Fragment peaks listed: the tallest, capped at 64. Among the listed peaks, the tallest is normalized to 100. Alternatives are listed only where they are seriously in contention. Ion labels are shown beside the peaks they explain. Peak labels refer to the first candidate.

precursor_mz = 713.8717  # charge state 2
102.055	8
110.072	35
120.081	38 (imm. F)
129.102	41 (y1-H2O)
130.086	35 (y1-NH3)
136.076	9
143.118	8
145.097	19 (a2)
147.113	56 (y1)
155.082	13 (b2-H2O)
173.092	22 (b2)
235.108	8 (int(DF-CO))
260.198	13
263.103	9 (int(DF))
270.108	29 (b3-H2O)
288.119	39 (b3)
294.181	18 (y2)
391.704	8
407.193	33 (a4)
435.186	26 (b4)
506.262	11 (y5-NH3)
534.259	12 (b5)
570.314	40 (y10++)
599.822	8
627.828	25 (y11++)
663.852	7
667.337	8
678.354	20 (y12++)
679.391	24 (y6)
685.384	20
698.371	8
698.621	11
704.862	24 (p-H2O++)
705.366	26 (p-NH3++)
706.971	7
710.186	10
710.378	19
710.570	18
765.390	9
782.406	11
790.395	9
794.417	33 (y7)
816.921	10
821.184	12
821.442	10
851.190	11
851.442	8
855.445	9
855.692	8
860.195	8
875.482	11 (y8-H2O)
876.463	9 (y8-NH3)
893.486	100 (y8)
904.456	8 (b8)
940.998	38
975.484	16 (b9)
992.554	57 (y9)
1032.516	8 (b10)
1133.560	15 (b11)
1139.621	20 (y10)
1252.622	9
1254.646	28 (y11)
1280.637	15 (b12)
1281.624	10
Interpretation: ATDFVVDRAGTFK
Certainty: high, 99%
Also possible: none in contention
Modifications: none | Molecular formula: C64H99N17O20 | Monoisotopic mass: 1425.7252 Da | Mass error: +2.5 ppm | Protein: Isocitrate dehydrogenase [NADP], mitochondrial (Idh2, P54071) | Protein positions: 181-193 | Organism: Mus musculus | Neutral mass: 1425.729 Da | Order not shown by the fragments: none

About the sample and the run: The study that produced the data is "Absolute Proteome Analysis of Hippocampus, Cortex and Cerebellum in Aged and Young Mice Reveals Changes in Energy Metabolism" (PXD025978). The sample comes from Mus musculus. Recorded for this sample: strain: C57BL/10J; extract: SDS lysate, MED FASP LysC and trypsin digest. The digestion used trypsin. The instrument was Q Exactive HF, and the fragmentation method was HCD.